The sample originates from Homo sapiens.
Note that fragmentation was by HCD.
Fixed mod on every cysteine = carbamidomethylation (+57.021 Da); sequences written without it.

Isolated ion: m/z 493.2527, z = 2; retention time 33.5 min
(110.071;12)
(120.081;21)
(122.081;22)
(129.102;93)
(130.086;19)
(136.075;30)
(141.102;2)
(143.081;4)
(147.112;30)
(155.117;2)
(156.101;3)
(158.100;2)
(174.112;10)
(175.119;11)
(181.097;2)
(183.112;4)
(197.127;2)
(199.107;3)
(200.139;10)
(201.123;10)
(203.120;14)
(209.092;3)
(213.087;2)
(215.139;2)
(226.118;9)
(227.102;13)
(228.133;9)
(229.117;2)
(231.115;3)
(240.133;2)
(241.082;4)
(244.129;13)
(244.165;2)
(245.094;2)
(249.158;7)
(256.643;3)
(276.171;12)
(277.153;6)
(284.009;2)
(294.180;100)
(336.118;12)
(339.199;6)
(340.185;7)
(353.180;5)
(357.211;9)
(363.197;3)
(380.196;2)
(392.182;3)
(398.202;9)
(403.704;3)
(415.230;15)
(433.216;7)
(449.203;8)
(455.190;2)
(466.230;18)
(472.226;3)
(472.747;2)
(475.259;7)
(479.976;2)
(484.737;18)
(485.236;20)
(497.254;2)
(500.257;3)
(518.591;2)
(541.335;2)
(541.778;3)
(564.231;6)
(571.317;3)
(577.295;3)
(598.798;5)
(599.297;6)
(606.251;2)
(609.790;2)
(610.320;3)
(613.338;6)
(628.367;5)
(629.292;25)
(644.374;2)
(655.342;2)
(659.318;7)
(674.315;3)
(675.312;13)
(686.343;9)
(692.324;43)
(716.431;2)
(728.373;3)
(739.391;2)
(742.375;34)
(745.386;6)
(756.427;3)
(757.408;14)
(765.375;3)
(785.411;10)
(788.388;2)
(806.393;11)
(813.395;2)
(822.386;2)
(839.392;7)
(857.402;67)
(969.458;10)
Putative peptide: KDLYGDFK
Assignment confidence: confident
Also possible: nothing close
Modified residues: none | Chemical formula: C46H68N10O14 | Cleavages seen: 7 of 7 | Precursor neutral mass: 984.491 Da
Assignments: [(147.112, "y_1+ +K"), (294.180, "y_2+ +F"), (466.230, "y_4+ +GD"), (629.292, "y_5+ +Y"), (742.375, "y_6+ +L"), (857.402, "y_7+ +D"), (244.129, "b_2+ +KD"), (357.211, "b_3+ +L"), (577.295, "b_5+ +YG"), (692.324, "b_6+ +D"), (839.392, "b_7+ +F"), (129.102, "y_1-H2O+"), (130.086, "y_1-NH3+"), (276.171, "y_2-H2O+"), (277.153, "y_2-NH3+"), (392.182, "y_3-NH3+"), (449.203, "y_4-NH3+"), (226.118, "b_2-H2O+"), (227.102, "b_2-NH3+"), (339.199, "b_3-H2O+"), (340.185, "b_3-NH3+"), (674.315, "b_6-H2O+"), (484.737, "precursor-NH3++"), (201.123, "int(DL-CO)"), (229.117, "int(DL)"), (336.118, "int(YGD)"), (120.081, "immonium F"), (136.075, "immonium Y"), (485.236, "precursor-NH3++ M+1")]